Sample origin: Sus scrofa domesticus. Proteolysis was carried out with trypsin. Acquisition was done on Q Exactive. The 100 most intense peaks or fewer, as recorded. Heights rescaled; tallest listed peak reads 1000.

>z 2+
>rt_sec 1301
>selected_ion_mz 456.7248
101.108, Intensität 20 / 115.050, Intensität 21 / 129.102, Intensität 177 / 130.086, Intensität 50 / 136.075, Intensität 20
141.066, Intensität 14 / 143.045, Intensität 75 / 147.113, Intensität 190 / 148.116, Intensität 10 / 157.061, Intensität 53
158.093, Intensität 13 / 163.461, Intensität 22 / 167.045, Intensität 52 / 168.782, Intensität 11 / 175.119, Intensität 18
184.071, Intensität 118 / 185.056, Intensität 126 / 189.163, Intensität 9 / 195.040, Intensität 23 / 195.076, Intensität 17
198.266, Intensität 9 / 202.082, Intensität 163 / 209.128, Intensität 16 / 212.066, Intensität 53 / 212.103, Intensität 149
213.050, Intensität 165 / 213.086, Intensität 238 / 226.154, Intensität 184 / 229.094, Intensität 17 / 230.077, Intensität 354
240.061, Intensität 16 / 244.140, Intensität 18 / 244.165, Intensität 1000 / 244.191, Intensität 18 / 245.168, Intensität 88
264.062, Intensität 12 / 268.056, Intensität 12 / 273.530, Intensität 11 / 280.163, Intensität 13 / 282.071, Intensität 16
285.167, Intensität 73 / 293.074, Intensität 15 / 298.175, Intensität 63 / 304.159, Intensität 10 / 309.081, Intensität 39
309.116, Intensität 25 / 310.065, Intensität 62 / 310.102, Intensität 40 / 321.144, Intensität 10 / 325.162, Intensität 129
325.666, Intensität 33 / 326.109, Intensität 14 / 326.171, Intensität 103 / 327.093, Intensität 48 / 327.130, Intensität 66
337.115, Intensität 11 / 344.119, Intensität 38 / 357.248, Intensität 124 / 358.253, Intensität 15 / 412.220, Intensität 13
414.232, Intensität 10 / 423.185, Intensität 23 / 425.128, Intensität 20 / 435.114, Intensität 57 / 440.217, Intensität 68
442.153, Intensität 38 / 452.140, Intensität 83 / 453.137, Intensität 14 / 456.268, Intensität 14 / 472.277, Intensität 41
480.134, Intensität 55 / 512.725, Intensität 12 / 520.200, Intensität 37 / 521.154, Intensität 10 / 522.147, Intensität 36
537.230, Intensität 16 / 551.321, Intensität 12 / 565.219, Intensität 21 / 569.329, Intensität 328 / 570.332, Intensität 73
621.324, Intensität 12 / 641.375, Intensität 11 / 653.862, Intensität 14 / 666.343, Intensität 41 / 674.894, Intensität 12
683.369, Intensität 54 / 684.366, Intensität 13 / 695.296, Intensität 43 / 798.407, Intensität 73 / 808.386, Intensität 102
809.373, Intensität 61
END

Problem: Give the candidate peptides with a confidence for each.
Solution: NDNPDIPK
Confidence: high, 99%

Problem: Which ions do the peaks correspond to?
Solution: 147.113 = y1, 244.165 = y2, 357.248 = y3, 472.277 = y4, 569.329 = y5, 285.167 = y5++, 683.369 = y6, 798.407 = y7, 230.077 = b2, 344.119 = b3, 129.102 = y1-H2O, 130.086 = y1-NH3, 226.154 = y2-H2O, 551.321 = y5-H2O, 666.343 = y6-NH3, 212.066 = b2-H2O, 213.050 = b2-NH3, 326.109 = b3-H2O, 327.093 = b3-NH3, 202.082 = a2, 212.103 = internal-NP, 213.086 = internal-PD, 326.171 = internal-PDI, 327.130 = internal-DNP, 442.153 = internal-DNPD, 101.108 = immonium K, 148.116 = y1 iso1, 245.168 = y2 iso1, 358.253 = y3 iso1, 570.332 = y5 iso1, 684.366 = y6 iso1

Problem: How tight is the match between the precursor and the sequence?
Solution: Theoretical m/z = 456.7247, thus error = +0.2 ppm.